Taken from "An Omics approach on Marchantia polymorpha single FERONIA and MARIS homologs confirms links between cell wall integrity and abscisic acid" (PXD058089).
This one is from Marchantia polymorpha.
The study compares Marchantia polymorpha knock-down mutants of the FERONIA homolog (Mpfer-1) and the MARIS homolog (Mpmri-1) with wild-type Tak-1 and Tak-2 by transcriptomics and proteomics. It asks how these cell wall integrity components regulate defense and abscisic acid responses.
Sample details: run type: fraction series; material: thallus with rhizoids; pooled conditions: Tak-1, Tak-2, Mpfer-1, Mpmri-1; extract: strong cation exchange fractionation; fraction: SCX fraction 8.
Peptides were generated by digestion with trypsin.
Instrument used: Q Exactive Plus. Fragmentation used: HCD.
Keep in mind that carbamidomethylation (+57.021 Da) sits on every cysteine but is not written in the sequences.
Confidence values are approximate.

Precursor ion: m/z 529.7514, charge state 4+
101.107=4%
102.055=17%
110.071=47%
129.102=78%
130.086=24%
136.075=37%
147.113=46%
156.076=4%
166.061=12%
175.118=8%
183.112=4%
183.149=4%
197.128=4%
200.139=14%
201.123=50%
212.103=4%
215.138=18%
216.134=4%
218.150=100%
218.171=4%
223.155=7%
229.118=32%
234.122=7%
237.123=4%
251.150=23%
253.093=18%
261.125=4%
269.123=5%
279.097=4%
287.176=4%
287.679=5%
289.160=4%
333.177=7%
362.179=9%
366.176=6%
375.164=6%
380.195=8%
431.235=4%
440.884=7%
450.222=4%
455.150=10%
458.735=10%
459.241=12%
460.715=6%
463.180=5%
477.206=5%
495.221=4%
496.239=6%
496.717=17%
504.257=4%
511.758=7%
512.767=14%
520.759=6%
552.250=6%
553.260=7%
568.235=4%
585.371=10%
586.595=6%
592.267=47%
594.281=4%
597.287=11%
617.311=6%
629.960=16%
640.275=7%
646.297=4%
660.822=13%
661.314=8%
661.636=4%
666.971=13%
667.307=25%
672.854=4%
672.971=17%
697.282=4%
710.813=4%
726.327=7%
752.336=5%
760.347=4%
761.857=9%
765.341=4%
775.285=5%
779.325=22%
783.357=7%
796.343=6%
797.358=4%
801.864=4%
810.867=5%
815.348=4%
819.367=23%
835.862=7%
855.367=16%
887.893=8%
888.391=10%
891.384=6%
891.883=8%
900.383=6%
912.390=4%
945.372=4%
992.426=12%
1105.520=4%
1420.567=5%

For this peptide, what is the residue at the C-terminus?
Lysine, symbol K.

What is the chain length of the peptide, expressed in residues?
Length: 18 residues.

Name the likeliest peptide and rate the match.
1. VEIHDSDSKLHEETYDAK, probability 99%

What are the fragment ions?
y1 +K 147.113
y2 +A 218.150
y3 +D 333.177
y4 +Y 496.239
y5 +T 597.287
y6 +E 726.327
y7 +E 855.367
y8 +H 992.426
y8^2 496.717
y9 +L 1105.520
y9^2 553.260
y10^2 +K 617.311
y11^2 +S 660.822
y11^3 440.884
y13^2 +SD 761.857
y14^2 +D 819.367
y15^2 +H 887.893
y15^3 592.267
y16^3 +I 629.960
y17^3 +E 672.971
b2 +VE 229.118
b5 +IHD 594.281
b7 +SD 796.343
b13^2 760.347
b14^2 +T 810.867
y1-18 129.102
y1-17 130.086
y2-18 200.139
b14-18^2 801.864
a2 201.123
SK internal 216.134
IH-28 internal 223.155
IH internal 251.150
HD internal 253.093
YD internal 279.097
EIH-18 internal 362.179
IHD internal 366.176
EIH internal 380.195
HDSD internal 455.150
EIHD internal 495.221
K immonium 101.107
E immonium 102.055
H immonium 110.071
Y immonium 136.075
y15^2 13C 888.391

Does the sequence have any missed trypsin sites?
Yes, 1; the enzyme did not cut after K9.

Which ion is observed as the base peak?
The ion at m/z 218.150 is y2, corresponding to the last 2 residues (AK), charge 1+.

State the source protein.
NADPH--cytochrome P450 reductase (AXG93_3786s1130, A0A176VZK1), residues 347 to 364 (other genes whose proteins hold it: 1).